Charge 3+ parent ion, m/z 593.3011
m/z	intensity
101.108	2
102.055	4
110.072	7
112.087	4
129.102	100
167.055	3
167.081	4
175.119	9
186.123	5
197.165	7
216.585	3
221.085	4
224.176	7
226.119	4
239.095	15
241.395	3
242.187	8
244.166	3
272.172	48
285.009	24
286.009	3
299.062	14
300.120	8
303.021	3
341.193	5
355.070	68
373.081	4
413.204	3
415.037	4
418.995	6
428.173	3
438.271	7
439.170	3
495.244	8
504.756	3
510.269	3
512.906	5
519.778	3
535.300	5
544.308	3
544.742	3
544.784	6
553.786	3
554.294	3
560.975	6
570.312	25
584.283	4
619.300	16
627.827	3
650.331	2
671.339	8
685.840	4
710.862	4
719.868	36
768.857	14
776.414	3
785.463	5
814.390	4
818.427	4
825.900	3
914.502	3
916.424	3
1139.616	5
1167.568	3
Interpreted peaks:
175.12 y1
272.17 y2
439.17 y3
619.30 y10++
768.86 y13++
512.91 y13+++
242.19 b2
341.19 y3-H3PO4
785.46 y7-H3PO4
914.50 y8-H3PO4
1139.62 y10-H3PO4
570.31 y10-H3PO4++
627.83 y11-H3PO4++
671.34 y12-H3PO4++
719.87 y13-H3PO4++
776.41 y14-H3PO4++
224.18 b2-H2O
101.11 a1
300.12 internal PSD
413.20 internal LPSD
428.17 internal SDPQ
102.06 immonium E
112.09 immonium R-NH3
Putative peptide: KLPSDPQESTKKS(+79.97)PR 98%
PTMs: phosphorylation on S13; Monoisotopic mass: 1776.8771 Da; Precursor mass error: +2.4 ppm; Matched intensity: 38%; Bonds covered: 5 of 14; From protein: BCL-6 corepressor-like protein 1 (BCORL1, Q5H9F3); Protein positions: 1150-1164; Taxon: Homo sapiens; Order taken from the database: K1-L2, P3-D5, P6-K12

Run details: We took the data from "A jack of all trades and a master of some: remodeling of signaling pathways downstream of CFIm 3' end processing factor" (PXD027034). Sampled organism(s): Homo sapiens. The sample: material: cultured cells (cell line). The spectra were recorded on Q Exactive HF.